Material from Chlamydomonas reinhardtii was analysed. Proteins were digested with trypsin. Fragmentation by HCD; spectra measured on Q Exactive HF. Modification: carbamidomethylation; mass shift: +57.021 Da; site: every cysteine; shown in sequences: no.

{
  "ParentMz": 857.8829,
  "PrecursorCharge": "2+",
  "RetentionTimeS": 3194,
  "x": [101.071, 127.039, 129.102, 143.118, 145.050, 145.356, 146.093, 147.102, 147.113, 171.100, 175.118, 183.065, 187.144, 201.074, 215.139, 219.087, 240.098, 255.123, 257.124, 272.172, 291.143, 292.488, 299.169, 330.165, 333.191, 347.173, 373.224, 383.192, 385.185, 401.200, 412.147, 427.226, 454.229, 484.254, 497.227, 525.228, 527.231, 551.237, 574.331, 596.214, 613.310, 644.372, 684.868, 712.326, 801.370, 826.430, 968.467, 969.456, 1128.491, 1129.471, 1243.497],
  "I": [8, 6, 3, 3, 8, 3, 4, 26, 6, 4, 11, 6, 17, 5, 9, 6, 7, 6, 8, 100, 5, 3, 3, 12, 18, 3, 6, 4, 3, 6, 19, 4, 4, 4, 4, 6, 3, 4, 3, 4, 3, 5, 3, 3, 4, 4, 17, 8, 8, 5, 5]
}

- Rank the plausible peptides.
  * TLDAADCPAGMQPDPR	0.99

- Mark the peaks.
  - y1, 175.118
- y2, 272.172
- y4, 484.254
- y9, 968.467
- y10, 1128.491
- b2, 215.139
- b3, 330.165
- b4, 401.200
- b4-H2O, 383.192
- b5-H2O, 454.229
- a2, 187.144
- Imm-Q, 101.071